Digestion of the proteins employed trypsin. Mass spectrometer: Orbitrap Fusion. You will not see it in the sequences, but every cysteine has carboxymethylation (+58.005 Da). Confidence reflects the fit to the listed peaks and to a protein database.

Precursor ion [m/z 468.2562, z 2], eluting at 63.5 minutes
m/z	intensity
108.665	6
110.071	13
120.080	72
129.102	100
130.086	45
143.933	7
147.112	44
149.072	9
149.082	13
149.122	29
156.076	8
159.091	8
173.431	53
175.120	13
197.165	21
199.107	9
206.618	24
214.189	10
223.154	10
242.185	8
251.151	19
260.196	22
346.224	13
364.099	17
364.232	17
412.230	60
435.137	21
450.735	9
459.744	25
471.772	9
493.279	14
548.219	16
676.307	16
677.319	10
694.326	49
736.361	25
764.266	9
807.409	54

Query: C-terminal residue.
K, lysine.

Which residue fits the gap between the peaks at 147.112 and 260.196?
Gap 113.084: leucine or isoleucine (L/I), residue mass 113.084.

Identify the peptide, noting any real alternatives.
1. KLCMAALK - probable

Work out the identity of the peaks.
129.102 y1-H2O | 130.086 y1-NH3 | 147.112 y1 | 214.189 a2 | 242.185 b2 | 260.196 y2 | 364.099 internal-CMA | 435.137 internal-CMAA | 459.744 parent-NH3++ | 694.326 y6 | 807.409 y7

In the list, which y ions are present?
y1, y2, y6 and y7.

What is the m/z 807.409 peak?
The annotation at m/z 807.409 is y7, which stands for the last 7 residues (LCMAALK), charge 1+.

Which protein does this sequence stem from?
Vitamin D-binding protein (GC, Q3MHN5, Bos taurus), residues 120 to 127.

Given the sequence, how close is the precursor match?
The error is -0.2 ppm relative to the theoretical m/z of 468.2563.